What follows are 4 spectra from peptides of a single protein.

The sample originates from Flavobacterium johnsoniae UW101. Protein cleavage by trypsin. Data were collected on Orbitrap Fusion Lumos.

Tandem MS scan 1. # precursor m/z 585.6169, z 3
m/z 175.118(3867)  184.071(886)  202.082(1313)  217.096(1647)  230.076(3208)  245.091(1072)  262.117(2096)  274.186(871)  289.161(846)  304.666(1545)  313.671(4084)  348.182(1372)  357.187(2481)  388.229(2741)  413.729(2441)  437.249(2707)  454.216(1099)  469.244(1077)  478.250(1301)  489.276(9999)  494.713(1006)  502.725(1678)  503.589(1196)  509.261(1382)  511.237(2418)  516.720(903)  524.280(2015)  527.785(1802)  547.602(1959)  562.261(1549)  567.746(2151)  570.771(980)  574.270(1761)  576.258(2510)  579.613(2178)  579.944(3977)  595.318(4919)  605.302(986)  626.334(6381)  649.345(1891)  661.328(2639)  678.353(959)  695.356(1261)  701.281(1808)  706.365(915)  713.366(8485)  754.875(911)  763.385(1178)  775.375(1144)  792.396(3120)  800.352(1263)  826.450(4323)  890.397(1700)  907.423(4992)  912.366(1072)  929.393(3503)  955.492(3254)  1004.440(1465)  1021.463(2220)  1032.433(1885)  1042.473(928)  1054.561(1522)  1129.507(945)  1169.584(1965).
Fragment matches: 489.276 y4+, 713.366 y6+, 626.334 y5+, 826.450 y7+, 313.671 y5++, 579.944 precursor-NH3+++, 175.118 y1+, 929.393 b8+, 955.492 y8+, 230.076 b2+, 388.229 y3+, 357.187 y6++, 413.729 y7++, 579.613 precursor-H2O+++, 1169.584 y10+, 547.602 y14+++, 649.345 y11++, 701.281 b6+, 527.785 y9++, 304.666 y5-H2O++, 1054.561 y9+, 509.261 y13+++, 348.182 y6-H2O++, 202.082 a2+, 478.250 y8++, 800.352 b7+, 695.356 y6-H2O+, 763.385 y13++, 469.244 y8-H2O++, 912.366 b8-NH3+, 1129.507 b10+, 1042.473 b9+, 706.365 y12++, 754.875 y13-NH3++, 289.161 y2+
Best match: NDNNKDVELSHTVNR
Match confidence: 0.99

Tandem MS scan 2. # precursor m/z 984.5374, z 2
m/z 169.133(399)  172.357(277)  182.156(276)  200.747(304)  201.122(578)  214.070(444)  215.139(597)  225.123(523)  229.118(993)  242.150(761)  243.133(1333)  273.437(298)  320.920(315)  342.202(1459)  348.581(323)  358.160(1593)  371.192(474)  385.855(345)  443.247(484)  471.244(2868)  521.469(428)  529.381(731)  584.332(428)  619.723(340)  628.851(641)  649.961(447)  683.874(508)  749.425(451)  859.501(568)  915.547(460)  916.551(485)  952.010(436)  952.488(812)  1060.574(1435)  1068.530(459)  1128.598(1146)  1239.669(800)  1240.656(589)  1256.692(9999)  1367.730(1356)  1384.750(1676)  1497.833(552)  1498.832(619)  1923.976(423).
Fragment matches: 1256.692 y11+, 471.244 b4+, 1384.750 y12+, 358.160 internal DLE, 342.202 b3+, 1060.574 y9+, 1367.730 y12-NH3+, 243.133 internal LE, 229.118 b2+, 1239.669 y11-NH3+, 242.150 internal IQ, 529.381 y4+, 628.851 y11++, 1498.832 y13+ 13C, 215.139 internal LE-CO, 201.122 a2+, 859.501 y7+, 1497.833 y13+, 225.123 internal LE-H2O, 683.874 y12-H2O++, 443.247 a4+, 371.192 internal EIQ, 749.425 y13++, 584.332 b5+
Best match: IDLEIQPVSNSQDLLRK
Match confidence: 0.99

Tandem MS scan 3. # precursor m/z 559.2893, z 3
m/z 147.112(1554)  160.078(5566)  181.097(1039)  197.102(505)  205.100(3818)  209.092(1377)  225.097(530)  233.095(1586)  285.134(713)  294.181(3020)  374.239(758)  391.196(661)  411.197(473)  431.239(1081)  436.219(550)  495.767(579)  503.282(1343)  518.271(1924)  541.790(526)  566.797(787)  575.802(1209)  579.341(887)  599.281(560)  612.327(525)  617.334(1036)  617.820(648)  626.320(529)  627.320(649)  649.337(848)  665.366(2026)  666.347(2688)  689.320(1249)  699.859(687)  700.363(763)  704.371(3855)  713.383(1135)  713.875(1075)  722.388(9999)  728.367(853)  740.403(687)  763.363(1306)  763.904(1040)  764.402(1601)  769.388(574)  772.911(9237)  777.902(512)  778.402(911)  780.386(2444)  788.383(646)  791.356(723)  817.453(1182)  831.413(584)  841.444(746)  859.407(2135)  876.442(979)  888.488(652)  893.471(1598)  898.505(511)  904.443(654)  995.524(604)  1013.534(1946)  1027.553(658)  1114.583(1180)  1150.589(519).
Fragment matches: 722.388 y13++, 772.911 y14++, 704.371 y6+, 205.100 a2+, 294.181 y2+, 859.407 b8+, 665.366 y12++, 518.271 y4+, 764.402 y14-NH3++, 233.095 b2+, 147.112 y1+, 817.453 y7+, 713.383 y13-H2O++, 431.239 y3+, 713.875 y13-NH3++, 763.904 y14-H2O++, 617.334 y5+, 579.341 y10++, 285.134 internal HF, 888.488 y8+, 831.413 a8+, 225.097 internal SH, 197.102 internal SH-CO, 411.197 internal SVSH
Best match: MTNGDRLAISVSHFK
Match confidence: 0.99
Probable second peptide in the scan: EPLNYENIK/2 at m/z 560.29, with 374.239 y3+, 503.282 y4+, 666.347 y5+, 780.386 y6+, 893.471 y7+

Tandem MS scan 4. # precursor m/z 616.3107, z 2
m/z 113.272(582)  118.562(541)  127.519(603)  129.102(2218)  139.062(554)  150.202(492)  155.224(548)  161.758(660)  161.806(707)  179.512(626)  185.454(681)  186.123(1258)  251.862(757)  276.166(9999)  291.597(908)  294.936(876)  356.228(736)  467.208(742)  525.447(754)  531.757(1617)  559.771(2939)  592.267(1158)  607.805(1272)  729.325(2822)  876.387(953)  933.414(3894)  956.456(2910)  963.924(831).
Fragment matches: 276.166 y2+, 933.414 y8+, 559.771 y10++, 956.456 b9+, 729.325 y6+, 186.123 internal GK, 592.267 y5+, 876.387 y7+, 467.208 y8++, 356.228 b4+
Best match: LGKGFHSNDTR
Match confidence: 0.99

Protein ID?
TonB-dependent receptor (Fjoh_3901, A5FD15).

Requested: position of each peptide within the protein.
IDLEIQPVSNSQDLLRK (115-131), MTNGDRLAISVSHFK (287-301), NDNNKDVELSHTVNR (416-430), LGKGFHSNDTR (513-523).

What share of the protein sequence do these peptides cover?
They cover 58 of 734 residues (8%).